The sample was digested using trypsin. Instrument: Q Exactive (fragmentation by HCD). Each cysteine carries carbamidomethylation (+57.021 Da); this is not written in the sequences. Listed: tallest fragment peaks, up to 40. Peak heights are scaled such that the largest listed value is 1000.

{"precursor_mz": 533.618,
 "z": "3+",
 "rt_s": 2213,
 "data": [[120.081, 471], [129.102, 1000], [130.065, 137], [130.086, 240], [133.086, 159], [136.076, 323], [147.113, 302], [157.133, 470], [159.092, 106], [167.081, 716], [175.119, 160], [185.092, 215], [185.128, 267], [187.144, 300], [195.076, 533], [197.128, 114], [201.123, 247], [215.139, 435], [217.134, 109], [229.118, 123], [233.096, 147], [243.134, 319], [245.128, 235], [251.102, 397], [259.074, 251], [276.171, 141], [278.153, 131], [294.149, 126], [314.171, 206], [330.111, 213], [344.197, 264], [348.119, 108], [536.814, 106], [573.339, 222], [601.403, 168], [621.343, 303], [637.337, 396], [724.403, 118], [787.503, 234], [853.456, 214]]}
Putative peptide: EM(ox)AIELFKPFVMK, probability 90%
Modified residues: oxidation on M2 | Calculated mass: 1597.8248 Da | Backbone bonds with an ion: 4 of 12 | Precursor neutral mass: 1597.832 Da | Order taken from the database: E1-A3, I4-K8, P9-V11
Assignments: 147.113: y1+; 278.153: y2+; 621.343: y5+; 348.119: b3+; 129.102: y1-H2O+; 130.086: y1-NH3+; 259.074: b2-H2O+; 330.111: b3-H2O+; 120.081: imm(F)